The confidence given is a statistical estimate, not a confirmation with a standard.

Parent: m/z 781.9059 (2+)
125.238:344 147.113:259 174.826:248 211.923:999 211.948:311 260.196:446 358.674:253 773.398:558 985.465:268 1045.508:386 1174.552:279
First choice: RVHVSGHGSQEELK
Confidence: 90%
PTMs: none
Elemental formula: C65H107N23O22
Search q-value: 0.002
Residues whose order the peaks leave open: R1-Q10
Peak labels: 147.11: y1, 260.20: y2, 1045.51: b10, 1174.55: b11, 773.40: p-NH3^2

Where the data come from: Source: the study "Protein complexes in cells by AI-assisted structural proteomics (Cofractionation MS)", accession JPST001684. Sample source (organism): Bacillus subtilis subsp. subtilis str. 168. Recorded for this sample: strain: 168. Digestion protease: trypsin. MS used: Q Exactive.